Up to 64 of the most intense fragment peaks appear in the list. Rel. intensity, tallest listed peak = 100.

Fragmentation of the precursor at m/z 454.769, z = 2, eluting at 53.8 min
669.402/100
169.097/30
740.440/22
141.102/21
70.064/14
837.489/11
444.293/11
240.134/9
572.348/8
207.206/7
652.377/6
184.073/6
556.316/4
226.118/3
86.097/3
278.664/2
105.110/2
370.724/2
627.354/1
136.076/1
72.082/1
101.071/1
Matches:
1. APAPQGVRL (fairly high, 90%)
2. APAPGQRVL (very low, 10%)
Mods: none; Chemical formula: C40H69N13O11; Monoisotopic mass: 907.5240 Da; Backbone bonds with an ion: 5 of 8; Source protein: Proline/serine-rich coiled-coil protein 1 (PSRC1, Q6PGN9); Protein positions: 56-64; Order not shown by the fragments: G6-L9
Ions assigned for the first candidate:
70.064: imm P
72.082: imm V
86.097: imm L/I
101.071: imm Q
141.102: a2
169.097: b2
226.118: int PQ
240.134: b3
370.724: y7 2+
444.293: y4
572.348: y5
652.377: y6-NH3
669.402: y6
740.440: y7
837.489: y8

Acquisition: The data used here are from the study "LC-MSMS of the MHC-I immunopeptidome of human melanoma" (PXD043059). Derived from Homo sapiens. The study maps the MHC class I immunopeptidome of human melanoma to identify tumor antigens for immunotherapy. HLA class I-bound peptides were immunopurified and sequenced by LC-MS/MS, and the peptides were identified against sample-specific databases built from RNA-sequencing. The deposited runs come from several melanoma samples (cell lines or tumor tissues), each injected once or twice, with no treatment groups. Recorded for this sample: extract: MHC class I immunoprecipitated peptides. Digestion enzyme: none used. Instrument of acquisition: orbitrap.